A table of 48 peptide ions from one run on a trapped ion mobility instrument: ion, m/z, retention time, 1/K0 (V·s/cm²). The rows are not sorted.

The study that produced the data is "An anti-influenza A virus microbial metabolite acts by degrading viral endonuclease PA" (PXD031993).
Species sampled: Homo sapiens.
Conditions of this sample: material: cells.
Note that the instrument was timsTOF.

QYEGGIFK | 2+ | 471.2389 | 27.3 min | 0.820
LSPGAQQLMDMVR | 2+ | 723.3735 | 60.3 min | 1.012
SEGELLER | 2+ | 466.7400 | 18.8 min | 0.821
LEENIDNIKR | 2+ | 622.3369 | 17.4 min | 0.942
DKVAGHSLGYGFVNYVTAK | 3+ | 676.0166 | 47.5 min | 0.872
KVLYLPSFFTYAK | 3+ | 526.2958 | 69.4 min | 0.835
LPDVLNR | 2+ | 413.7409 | 32.7 min | 0.775
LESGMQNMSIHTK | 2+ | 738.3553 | 20.9 min | 1.048
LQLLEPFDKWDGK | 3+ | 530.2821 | 65.0 min | 0.838
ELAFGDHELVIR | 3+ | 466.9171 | 49.9 min | 0.824
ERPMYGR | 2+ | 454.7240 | 7.5 min | 0.814
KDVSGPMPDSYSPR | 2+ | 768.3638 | 19.8 min | 1.018
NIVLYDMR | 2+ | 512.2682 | 44.8 min | 0.865
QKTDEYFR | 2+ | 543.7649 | 11.8 min | 0.888
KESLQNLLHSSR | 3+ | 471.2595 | 24.4 min | 0.812
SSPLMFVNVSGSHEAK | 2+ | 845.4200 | 44.6 min | 1.138
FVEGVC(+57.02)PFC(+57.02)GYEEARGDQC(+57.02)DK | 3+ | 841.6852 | 44.1 min | 0.965
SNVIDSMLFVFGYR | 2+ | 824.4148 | 89.9 min | 1.064
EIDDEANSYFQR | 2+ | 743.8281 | 34.5 min | 1.003
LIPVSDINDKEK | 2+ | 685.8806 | 25.4 min | 1.041
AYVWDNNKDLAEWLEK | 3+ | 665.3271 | 67.8 min | 0.865
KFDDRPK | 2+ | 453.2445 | 6.9 min | 0.837
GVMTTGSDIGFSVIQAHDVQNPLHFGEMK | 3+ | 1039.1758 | 70.2 min | 1.135
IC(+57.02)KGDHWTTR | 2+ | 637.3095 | 7.6 min | 0.957
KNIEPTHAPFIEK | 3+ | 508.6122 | 21.8 min | 0.902
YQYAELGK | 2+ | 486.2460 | 21.8 min | 0.852
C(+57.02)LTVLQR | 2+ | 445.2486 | 26.6 min | 0.805
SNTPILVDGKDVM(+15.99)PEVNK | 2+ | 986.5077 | 34.5 min | 1.181
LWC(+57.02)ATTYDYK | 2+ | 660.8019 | 38.1 min | 0.966
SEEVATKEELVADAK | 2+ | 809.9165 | 20.7 min | 1.054
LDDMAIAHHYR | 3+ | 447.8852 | 18.5 min | 0.778
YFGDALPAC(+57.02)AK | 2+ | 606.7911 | 37.2 min | 0.926
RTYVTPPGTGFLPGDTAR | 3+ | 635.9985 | 44.2 min | 0.844
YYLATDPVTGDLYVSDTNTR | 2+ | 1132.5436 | 60.1 min | 1.261
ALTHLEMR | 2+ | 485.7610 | 18.2 min | 0.868
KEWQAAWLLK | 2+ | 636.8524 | 51.3 min | 0.955
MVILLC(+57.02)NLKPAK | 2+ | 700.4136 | 51.9 min | 1.034
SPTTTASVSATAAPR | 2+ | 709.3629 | 15.6 min | 0.995
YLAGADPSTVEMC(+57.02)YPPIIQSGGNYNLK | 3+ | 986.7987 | 71.1 min | 1.048
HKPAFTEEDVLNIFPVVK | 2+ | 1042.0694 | 69.2 min | 1.243
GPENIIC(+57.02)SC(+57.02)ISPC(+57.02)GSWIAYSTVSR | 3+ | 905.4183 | 73.8 min | 0.989
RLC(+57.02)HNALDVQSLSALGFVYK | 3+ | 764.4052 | 63.8 min | 1.049
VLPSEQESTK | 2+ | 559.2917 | 9.7 min | 0.871
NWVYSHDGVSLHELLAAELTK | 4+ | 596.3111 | 68.4 min | 0.854
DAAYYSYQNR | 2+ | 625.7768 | 19.1 min | 0.925
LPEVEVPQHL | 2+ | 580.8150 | 52.1 min | 0.892
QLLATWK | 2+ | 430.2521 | 38.2 min | 0.775
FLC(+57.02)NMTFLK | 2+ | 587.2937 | 60.5 min | 0.922